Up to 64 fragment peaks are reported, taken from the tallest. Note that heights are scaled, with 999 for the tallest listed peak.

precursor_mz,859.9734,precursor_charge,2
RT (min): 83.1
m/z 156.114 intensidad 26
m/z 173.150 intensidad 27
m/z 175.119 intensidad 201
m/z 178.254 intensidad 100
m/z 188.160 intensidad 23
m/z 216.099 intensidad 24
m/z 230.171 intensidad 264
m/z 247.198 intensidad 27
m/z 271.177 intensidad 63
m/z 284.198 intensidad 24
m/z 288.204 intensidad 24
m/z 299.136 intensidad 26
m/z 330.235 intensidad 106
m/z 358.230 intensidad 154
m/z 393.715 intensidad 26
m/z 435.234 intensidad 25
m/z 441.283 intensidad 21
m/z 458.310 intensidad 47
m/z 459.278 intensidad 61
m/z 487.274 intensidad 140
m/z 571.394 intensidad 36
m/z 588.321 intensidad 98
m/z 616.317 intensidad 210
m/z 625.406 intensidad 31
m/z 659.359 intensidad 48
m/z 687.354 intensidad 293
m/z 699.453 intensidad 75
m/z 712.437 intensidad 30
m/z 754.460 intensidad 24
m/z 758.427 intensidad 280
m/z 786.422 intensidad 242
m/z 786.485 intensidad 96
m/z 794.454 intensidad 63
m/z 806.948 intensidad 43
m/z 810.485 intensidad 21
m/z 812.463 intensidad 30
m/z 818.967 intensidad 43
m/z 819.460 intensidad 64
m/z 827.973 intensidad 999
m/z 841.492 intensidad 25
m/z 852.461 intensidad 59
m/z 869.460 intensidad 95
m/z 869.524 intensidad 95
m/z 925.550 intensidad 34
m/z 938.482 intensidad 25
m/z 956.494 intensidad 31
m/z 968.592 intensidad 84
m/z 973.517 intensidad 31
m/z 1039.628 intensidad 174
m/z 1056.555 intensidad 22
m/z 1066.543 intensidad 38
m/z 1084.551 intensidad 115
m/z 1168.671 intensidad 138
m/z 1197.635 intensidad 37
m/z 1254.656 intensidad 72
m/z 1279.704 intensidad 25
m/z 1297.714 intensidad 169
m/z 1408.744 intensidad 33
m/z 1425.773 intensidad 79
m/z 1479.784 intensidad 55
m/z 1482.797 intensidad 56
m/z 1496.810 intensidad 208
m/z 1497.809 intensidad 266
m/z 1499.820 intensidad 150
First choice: (+229.16)-QEEAVM(+15.99)SQIGLLR
Match probability: 0.99
Mods: a TMT 6/10/11-plex tag on the N-terminus and oxidation on M6 | Elemental formula: C70[13C]4H128N19[15N]O24S | Matched intensity: 72% | Cleavages seen: 11 of 12 | Order not fixed by the main ion series: G10-L11
Annotation: {"175.119": "y1", "230.171": "intact tag", "271.177": "y2-NH3", "284.198": "int. IGL", "288.204": "y2", "330.235": "a1", "358.230": "b1", "441.283": "y4-NH3", "458.310": "y4", "459.278": "a2", "487.274": "b2", "571.394": "y5", "588.321": "a3", "616.317": "b3", "659.359": "a4", "687.354": "b4", "699.453": "y6", "758.427": "a5", "786.422": "b5", "786.485": "y7", "827.973": "prec-CH4SO++", "869.460": "b6-CH4SO", "869.524": "y8-CH4SO", "956.494": "b7-CH4SO", "968.592": "y9-CH4SO", "1039.628": "y10-CH4SO", "1084.551": "b8-CH4SO", "1168.671": "y11-CH4SO", "1197.635": "b9-CH4SO", "1254.656": "b10-CH4SO", "1297.714": "y12-CH4SO"}

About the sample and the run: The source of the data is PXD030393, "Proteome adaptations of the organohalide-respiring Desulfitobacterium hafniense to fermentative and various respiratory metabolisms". Sample organism: Desulfitobacterium hafniense DCB-2. Experimental condition: strain: DCB-2; material: cells; extract: OFF-Gel peptide fraction; fraction: 02. Digested with trypsin. Recorded with HCD fragmentation (instrument: Orbitrap Fusion Lumos).